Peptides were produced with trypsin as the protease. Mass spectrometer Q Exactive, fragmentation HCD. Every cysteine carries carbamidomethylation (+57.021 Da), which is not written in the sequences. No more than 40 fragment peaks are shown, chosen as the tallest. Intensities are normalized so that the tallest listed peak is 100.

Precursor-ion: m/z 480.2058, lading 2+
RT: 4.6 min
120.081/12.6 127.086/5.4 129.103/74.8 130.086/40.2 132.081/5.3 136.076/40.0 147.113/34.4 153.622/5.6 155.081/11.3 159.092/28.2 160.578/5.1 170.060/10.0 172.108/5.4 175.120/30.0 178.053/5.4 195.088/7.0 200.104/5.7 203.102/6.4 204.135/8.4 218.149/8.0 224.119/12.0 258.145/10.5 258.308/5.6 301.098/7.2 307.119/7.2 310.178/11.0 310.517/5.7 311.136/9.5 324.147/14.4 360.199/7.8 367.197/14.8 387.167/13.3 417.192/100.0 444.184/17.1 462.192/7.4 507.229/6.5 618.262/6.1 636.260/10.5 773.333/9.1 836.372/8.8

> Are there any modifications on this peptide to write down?
No, nothing to report.

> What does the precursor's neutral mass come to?
It is 958.397 Da, since (m/z − 1.00728) × 2 gives that value.

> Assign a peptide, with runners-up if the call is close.
WHEACEK, 0.98

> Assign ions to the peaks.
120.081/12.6 [unknown] 127.086/5.4 [unknown] 129.103/74.8 [y(1)-H2O] 130.086/40.2 [y(1)-NH3] 132.081/5.3 [unknown] 136.076/40.0 [unknown] 147.113/34.4 [y(1)] 153.622/5.6 [unknown] 155.081/11.3 [unknown] 159.092/28.2 [W immonium] 160.578/5.1 [unknown] 170.060/10.0 [unknown] 172.108/5.4 [unknown] 175.120/30.0 [unknown] 178.053/5.4 [unknown] 195.088/7.0 [unknown] 200.104/5.7 [unknown] 203.102/6.4 [unknown] 204.135/8.4 [unknown] 218.149/8.0 [unknown] 224.119/12.0 [unknown] 258.145/10.5 [y(2)-H2O] 258.308/5.6 [unknown] 301.098/7.2 [unknown] 307.119/7.2 [unknown] 310.178/11.0 [unknown] 310.517/5.7 [unknown] 311.136/9.5 [unknown] 324.147/14.4 [b(2)] 360.199/7.8 [unknown] 367.197/14.8 [unknown] 387.167/13.3 [y(6)^2+] 417.192/100.0 [unknown] 444.184/17.1 [unknown] 462.192/7.4 [unknown] 507.229/6.5 [y(4)] 618.262/6.1 [y(5)-H2O] 636.260/10.5 [y(5)] 773.333/9.1 [y(6)] 836.372/8.8 [unknown]

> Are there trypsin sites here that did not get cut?
No site was missed.

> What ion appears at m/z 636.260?
That peak, m/z 636.260, is y(5): the last 5 residues (EACEK), charge 1+.

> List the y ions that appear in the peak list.
y1, y4, y5 and y6.